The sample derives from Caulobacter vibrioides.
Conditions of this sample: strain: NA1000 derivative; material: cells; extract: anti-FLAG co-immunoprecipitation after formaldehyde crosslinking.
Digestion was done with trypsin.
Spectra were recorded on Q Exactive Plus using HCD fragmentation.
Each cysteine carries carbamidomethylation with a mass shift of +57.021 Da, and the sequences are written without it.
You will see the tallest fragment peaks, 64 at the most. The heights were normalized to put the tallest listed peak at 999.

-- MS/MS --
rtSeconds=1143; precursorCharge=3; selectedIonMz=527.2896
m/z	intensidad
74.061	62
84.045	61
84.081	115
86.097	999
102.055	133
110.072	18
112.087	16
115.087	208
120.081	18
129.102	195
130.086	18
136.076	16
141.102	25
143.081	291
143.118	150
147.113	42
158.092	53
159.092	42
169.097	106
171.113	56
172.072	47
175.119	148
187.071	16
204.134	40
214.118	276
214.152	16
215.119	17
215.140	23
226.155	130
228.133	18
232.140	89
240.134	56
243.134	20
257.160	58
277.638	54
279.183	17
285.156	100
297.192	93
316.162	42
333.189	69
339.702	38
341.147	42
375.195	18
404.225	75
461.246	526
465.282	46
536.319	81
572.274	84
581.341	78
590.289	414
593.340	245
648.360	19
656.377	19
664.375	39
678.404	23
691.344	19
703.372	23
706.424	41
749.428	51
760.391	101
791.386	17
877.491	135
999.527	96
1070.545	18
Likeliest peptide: AAAAPKAPAAGLEGATGR (prob. 99%)
Molecular formula: C67H114N22O22; Calculated mass: 1578.8478 Da; Intensity explained: 84%; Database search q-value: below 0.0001; From protein: ATP synthase subunit beta (atpD, Q9A2V9); Protein positions: 49-66; Species: Caulobacter vibrioides; Order not fixed by the main ion series: P5-K6
Assignments: L/I immonium (86.097), y5+ (461.246), y6+ (590.289), b2+ (143.081), b3+ (214.118), a2+ (115.087), internal-GL-CO (143.118), y1+ (175.119), b11+ (877.491), E immonium (102.055), internal-PK (226.155), K-NH3 immonium (84.081), internal-AP (169.097), y8+ (760.391), b4+ (285.156), y11+ (999.527), internal-APK (297.192), y2+ (232.140), y6-H2O+ (572.274), internal-PKAPAA (536.319), b7+ (581.341), y4+ (404.225), y3+ (333.189), T immonium (74.061), E-H2O immonium (84.045), a4+ (257.160), internal-GL (171.113), internal-AAP (240.134), y1-NH3+ (158.092), b9+ (749.428), internal-PKAPA (465.282), y3-NH3+ (316.162), b8++ (339.702), internal-AP-CO (141.102), y7+ (703.372), internal-LE-CO (215.140), internal-LE (243.134), y14++ (648.360), y12+ (1070.545), internal-EG (187.071), R-NH3 immonium (112.087)